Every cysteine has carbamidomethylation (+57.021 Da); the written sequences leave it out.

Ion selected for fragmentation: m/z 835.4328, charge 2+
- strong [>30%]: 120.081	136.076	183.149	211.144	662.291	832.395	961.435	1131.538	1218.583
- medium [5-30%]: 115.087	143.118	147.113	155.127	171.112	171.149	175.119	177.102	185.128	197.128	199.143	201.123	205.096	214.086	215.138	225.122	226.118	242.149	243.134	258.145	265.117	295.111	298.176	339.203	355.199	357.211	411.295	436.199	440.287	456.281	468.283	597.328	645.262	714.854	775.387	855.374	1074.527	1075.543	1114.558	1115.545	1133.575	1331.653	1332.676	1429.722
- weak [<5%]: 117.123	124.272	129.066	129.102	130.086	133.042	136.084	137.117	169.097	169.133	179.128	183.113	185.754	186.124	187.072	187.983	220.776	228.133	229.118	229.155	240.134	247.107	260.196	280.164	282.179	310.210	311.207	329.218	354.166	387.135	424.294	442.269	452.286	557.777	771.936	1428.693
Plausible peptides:
1) LGAPLSGLQ[+0.9840]GLPECTR (99%)
Modified residues: deamidation on Q9
Calculated monoisotopic mass: 1668.8505 Da
Backbone bonds with an ion: 12 of 15
Neutral mass: 1668.851 Da
Marked peaks: {"C(cam) immonium": 133.042, "a2": 143.118, "b2": 171.112, "y1": 175.119, "int. GAP": 226.118, "int. LSG-H2O": 240.134, "b3": 242.149, "int. LSG": 258.145, "int. PLS-H2O": 280.164, "int. APL": 282.179, "int. PLS": 298.176, "a4": 311.207, "b4": 339.203, "int. PLSG": 355.199, "int. PEC": 387.135, "a5": 424.294, "y3": 436.199, "b5": 452.286, "int. PLSGL": 468.283, "y5-NH3": 645.262, "y5": 662.291, "y13²⁺": 714.854, "y6": 775.387, "y7": 832.395, "y8": 961.435, "y9": 1074.527, "y10": 1131.538, "y11": 1218.583, "y12": 1331.653, "y13": 1428.693}

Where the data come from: Organism: Homo sapiens. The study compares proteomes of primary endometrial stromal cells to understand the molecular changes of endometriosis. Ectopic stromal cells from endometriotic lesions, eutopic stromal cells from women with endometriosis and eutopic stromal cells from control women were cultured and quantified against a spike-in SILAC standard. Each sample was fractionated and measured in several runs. For digestion, trypsin was used. Fragmentation was done with HCD.